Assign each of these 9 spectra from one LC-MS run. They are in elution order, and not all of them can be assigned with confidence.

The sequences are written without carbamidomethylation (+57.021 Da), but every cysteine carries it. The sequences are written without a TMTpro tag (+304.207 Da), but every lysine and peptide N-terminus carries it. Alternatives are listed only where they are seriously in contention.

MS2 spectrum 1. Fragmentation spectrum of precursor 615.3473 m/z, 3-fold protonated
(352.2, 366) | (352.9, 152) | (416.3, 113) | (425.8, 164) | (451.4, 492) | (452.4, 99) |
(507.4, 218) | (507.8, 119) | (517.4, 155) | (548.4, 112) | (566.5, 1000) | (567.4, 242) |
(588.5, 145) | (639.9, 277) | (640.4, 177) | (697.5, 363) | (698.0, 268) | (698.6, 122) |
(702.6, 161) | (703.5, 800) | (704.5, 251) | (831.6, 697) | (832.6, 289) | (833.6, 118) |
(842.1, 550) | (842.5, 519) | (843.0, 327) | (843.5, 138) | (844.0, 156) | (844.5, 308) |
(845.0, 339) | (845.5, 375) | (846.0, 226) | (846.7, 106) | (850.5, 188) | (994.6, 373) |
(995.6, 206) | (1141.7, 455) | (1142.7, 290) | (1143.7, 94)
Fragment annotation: -
Top candidate: unidentified

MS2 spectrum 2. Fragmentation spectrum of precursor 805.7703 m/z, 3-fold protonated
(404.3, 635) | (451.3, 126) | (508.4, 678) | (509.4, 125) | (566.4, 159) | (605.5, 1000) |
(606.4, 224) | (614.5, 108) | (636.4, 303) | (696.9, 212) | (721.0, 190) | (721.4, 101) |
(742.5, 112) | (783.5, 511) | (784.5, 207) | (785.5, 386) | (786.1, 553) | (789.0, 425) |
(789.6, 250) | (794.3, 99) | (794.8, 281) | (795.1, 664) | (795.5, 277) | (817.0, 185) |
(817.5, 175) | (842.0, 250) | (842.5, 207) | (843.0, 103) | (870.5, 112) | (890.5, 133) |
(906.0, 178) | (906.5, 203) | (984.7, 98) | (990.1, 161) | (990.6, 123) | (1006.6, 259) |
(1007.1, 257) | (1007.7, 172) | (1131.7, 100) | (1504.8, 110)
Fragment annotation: -
Top candidate: not identified

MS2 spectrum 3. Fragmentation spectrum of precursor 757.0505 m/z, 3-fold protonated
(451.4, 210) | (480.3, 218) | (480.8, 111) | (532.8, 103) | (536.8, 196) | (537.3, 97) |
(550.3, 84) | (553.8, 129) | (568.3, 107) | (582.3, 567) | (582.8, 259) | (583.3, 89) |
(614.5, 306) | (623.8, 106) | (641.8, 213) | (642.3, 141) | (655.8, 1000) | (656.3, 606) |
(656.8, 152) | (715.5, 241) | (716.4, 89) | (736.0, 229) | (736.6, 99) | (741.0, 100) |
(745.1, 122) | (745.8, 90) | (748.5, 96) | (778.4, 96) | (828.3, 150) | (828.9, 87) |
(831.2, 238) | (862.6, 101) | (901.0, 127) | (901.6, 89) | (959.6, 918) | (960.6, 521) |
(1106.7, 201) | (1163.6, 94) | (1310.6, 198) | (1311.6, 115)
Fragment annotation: -
Top candidate: not identified

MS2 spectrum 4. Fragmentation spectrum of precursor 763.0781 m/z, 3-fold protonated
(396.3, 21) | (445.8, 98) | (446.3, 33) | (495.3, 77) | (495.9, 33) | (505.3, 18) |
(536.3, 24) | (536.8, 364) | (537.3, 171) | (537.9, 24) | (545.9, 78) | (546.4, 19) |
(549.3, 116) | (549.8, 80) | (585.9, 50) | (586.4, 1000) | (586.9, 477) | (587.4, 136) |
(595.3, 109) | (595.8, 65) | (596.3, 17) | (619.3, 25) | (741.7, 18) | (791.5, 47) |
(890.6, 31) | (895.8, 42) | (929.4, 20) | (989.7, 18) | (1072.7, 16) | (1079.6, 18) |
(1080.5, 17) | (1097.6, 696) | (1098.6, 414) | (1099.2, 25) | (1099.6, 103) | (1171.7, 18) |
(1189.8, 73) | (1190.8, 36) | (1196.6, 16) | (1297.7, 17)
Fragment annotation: -
Top candidate: no reliable match

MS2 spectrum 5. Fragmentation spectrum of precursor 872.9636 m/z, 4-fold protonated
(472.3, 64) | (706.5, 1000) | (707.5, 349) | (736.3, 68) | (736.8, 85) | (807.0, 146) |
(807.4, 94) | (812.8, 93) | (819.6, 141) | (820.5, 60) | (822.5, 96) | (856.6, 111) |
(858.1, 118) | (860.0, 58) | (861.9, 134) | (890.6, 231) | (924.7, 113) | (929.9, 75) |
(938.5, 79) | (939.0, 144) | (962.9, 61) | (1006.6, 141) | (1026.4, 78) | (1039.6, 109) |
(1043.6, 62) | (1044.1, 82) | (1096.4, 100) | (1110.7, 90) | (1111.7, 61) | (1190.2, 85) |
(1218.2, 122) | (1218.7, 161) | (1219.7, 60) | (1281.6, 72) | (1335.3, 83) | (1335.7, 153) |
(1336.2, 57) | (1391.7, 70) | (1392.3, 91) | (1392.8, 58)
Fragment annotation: -
Top candidate: none found

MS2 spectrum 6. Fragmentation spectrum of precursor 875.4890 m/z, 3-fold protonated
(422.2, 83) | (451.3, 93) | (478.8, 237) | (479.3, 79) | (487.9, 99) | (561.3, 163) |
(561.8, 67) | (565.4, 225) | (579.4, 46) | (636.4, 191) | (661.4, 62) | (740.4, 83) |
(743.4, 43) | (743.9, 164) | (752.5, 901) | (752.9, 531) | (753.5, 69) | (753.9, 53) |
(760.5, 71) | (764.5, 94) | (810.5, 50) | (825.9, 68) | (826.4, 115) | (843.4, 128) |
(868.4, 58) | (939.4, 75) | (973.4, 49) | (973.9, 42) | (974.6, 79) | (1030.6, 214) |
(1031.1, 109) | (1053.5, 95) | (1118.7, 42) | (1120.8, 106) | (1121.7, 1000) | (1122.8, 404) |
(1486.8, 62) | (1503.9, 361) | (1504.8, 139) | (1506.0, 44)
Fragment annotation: y1 +K = 451.3 | y2 +N = 565.4 | y3 +A = 636.4 | y4 +Q = 764.5 | y11 = 1503.9 | y11(2+) = 752.5 | y12(2+) +F = 826.4 | b4 = 661.4 | b5 +V = 760.5 | b7 +TL = 974.6 | b7(2+) = 487.9 | b8 +F = 1121.7 | b8(2+) = 561.3 | b17(2+) = 1030.6 | y7-17 = 1118.7 | y11-17 = 1486.8 | b6-18 = 843.4 | y11-17(2+) or y11-18(2+) = 743.9 | b8 isotope = 1122.8 | y11 isotope = 1504.8
Top candidate: ASPTVTLFPPSSEELQANK
Confidence in the match: 60%
Not ruled out: ATPSVTLFPPSSEELQANK, 25%
The evidence is split between these peptides.

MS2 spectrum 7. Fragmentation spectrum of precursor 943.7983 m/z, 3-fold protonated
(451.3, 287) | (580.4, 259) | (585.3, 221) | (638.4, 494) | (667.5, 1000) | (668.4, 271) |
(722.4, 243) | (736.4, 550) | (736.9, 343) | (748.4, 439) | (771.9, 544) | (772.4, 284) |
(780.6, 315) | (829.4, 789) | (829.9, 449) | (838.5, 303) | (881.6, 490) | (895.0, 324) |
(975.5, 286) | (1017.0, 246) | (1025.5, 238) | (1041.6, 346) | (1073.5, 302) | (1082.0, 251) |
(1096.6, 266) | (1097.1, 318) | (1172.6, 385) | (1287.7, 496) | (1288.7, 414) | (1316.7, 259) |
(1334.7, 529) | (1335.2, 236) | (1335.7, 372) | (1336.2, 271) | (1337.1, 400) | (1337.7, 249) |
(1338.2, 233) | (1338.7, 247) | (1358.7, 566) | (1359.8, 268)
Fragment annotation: -
Top candidate: no reliable match

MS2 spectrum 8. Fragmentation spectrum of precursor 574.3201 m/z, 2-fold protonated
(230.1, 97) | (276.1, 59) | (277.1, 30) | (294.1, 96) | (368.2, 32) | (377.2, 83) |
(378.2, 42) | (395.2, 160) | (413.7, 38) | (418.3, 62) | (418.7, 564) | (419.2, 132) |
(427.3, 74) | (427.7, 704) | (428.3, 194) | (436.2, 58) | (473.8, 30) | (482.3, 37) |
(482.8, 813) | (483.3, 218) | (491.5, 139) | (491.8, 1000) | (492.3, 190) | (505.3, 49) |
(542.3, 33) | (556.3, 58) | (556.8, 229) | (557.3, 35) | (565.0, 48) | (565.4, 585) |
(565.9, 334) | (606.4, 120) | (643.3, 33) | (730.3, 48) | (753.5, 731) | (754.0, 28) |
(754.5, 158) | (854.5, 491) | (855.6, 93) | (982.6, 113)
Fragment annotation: -
Top candidate: no peptide assigned

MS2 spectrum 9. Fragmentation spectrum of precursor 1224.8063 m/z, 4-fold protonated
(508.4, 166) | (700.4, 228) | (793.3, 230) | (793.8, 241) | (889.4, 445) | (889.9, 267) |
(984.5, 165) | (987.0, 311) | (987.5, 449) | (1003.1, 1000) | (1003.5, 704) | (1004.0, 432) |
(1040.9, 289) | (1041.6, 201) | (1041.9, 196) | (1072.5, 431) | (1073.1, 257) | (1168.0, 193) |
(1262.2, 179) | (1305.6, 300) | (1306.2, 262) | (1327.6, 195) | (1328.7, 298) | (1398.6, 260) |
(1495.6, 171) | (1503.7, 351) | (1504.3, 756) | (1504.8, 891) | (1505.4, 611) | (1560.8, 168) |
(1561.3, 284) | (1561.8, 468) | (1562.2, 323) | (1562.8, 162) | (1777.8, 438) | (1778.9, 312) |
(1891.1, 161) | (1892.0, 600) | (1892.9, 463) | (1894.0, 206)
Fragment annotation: -
Top candidate: no peptide assigned

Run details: The origin of the sample is Macaca mulatta. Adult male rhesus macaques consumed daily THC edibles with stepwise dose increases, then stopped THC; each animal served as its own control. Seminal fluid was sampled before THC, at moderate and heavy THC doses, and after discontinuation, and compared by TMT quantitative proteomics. Sample conditions: run type: fraction series; material: seminal fluid; mixed conditions: pre-THC, moderate THC, heavy THC and post-discontinuation samples plus pooled reference. Enzyme used for proteolysis: trypsin. Spectra from Orbitrap Fusion. The fragment scans are low resolution (about ±0.5 m/z).